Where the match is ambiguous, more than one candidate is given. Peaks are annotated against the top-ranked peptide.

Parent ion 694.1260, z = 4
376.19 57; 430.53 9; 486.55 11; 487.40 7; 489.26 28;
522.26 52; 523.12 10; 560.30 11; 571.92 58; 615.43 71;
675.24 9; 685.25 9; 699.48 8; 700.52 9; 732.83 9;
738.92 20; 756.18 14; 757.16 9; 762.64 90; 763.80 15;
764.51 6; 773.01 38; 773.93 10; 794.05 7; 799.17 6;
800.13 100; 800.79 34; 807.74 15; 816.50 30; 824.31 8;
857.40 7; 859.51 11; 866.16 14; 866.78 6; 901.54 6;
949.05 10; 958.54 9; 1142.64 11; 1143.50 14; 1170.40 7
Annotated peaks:
| m/z | ion |
|---|---|
| 376.19 | y1 |
| 489.26 | y2 |
| 560.30 | y3 |
| 675.24 | y4 |
| 762.64 | y5 |
| 773.01 | y13++ |
| 816.50 | y14++ |
| 866.16 | y15++ |
| 901.54 | y16++ |
| 859.51 | b5 |
| 522.26 | b7++ |
| 1142.64 | b8 |
| 571.92 | b8++ |
| 699.48 | b11++ |
| 756.18 | b12++ |
| 800.13 | b13++ |
| 1143.50 | b20++ |
| 615.43 | b9++ or b3-H2O |
| 763.80 | y5 iso1 |
Likeliest peptide: (tmt)-ENC(cam)LILAVSPANSDLANSDALK(tmt)
Estimated probability: 90%
Other candidates: n/a
Modifications: a TMT 6/10/11-plex tag on the N-terminus, carbamidomethylation on C3 and a TMT 6/10/11-plex tag on K22 | Error: +0.6 ppm | Backbone bonds with an ion: 13 of 21 | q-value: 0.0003 | Protein's organism: Homo sapiens | Observed mass: 2772.475 Da | Order taken from the database: E1-I5, P10-A11, D14-N17

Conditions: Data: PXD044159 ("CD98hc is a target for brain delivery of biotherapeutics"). Material from Homo sapiens was analysed. Enzyme used for proteolysis: trypsin. Precursors were fragmented using CID; instrument: Orbitrap Fusion. Fragment tolerance: 0.5 m/z.